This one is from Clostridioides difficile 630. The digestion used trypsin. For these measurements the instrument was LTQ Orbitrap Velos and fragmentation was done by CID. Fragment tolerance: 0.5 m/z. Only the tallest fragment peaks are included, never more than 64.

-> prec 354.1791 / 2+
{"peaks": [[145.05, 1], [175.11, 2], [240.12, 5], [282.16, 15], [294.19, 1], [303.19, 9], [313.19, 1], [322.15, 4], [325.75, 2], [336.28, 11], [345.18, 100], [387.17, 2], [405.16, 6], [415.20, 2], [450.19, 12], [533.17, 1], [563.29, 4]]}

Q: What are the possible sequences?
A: GSLM(+15.99)GAR (confidence 99%)

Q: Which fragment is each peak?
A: [(145.05, "b2"), (175.11, "y1"), (240.12, "b3-H2O"), (282.16, "y5^2"), (303.19, "y3"), (325.75, "y6^2"), (345.18, "precursor-H2O^2"), (387.17, "b4-H2O"), (405.16, "b4"), (450.19, "y4"), (563.29, "y5")]

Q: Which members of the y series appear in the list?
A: y1, y3, y4, y5 and y6.

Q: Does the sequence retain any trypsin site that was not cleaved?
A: Count: 0.

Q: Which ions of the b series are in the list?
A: b2 and b4.

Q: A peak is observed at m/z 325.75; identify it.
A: Peak m/z 325.75 -> y6^2: the last 6 residues (SLMGAR), charge 2+.